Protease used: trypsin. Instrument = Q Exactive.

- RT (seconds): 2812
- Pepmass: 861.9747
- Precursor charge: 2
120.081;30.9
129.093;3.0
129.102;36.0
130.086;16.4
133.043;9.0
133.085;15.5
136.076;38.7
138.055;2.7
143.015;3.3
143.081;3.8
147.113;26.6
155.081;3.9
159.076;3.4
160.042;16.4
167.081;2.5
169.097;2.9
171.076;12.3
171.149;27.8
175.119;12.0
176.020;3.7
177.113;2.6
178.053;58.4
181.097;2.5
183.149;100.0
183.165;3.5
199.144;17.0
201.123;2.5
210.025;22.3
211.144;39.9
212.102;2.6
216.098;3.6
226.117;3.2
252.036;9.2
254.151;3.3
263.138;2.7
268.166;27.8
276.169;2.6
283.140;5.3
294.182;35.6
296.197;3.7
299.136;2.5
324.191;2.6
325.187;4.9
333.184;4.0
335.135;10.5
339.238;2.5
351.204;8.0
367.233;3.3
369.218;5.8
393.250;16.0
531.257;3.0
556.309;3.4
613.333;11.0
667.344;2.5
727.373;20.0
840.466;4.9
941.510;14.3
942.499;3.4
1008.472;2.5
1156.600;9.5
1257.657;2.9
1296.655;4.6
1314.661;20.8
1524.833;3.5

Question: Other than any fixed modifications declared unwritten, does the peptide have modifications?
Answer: Nope.

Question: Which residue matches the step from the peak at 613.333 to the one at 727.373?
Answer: Subtraction gives 114.040, which matches the residue mass of asparagine (N) (114.043).

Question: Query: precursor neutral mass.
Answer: Subtract 1.00728 from the m/z and multiply the result by 2: 1721.935 Da.

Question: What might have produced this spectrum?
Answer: VVPLGTSQTINGYVFK, probability 99%

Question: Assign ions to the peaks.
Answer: F immonium 120.081; y1-H2O 129.102; y1-NH3 130.086; Y immonium 136.076; y1 147.113; a2 171.149; b2 199.144; internal PLG 268.166; y2-H2O 276.169; y2 294.182; b3 296.197; internal NGY 335.135; internal VPLG 367.233; y3 393.250; y4 556.309; y5 613.333; y6 727.373; y7 840.466; y8 941.510; y10 1156.600; y11 1257.657; y12-H2O 1296.655; y12 1314.661

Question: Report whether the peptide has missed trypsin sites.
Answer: The peptide contains none.

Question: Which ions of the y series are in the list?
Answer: y1, y2, y3, y4, y5, y6, y7, y8, y10, y11 and y12.

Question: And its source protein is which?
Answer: O-phosphoseryl-tRNA(Sec) selenium transferase (sepsecs.L, A5PKQ6), residues 405 to 420; it is shared, with other genes numbering 1.